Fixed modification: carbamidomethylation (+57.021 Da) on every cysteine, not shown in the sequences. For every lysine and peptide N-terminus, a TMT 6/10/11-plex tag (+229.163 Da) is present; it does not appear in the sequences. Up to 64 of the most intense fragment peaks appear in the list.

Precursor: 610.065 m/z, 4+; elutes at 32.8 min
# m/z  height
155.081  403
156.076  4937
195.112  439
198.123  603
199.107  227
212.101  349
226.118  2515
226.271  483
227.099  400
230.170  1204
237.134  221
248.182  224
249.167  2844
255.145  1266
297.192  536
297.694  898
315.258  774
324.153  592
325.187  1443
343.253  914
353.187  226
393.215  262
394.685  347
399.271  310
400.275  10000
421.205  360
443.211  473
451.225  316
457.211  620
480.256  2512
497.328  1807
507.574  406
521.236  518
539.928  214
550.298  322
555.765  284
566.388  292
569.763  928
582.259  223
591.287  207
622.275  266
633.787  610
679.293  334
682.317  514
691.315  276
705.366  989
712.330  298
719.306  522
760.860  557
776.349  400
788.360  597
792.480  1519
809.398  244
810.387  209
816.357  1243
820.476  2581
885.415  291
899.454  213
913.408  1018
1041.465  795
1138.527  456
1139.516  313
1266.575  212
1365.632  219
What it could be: {"LGPPPEPPGGLCHGHPQPQVH": "near certain"}
Formula: C106[13C]4H166N31[15N]O29S; Calculated mass: 2436.2324 Da; Intensity explained: 68%; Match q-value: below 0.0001
Assigned peaks:
  155.081 int GP
  156.076 y1
  195.112 int PP
  198.123 int PQ-CO
  212.101 int PGG
  226.118 int PQ
  230.170 cleaved tag
  237.134 y2-H2O
  255.145 y2
  315.258 a1
  324.153 int PPE
  325.187 int PQV
  343.253 b1
  353.187 y6(2+)
  400.275 b2
  421.205 int PPPE
  451.225 int PQPQ
  480.256 y4
  497.328 b3
  507.574 y14(3+)
  539.928 y15(3+)
  550.298 int PQPQV
  591.287 y5-NH3
  622.275 int PGGLCH
  705.366 y6
  712.330 y13(2+)
  760.860 y14(2+)
  792.480 a6
  820.476 b6
  899.454 y8

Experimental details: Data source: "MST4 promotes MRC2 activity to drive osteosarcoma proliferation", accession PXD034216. Sampled organism(s): Homo sapiens. Conditions of this sample: strain: SaOS-2; material: osteosarcoma cells; tmt mix: MST4 overexpression and empty vector control, three replicates each. Digested with trypsin. Measured on Orbitrap Fusion (HCD).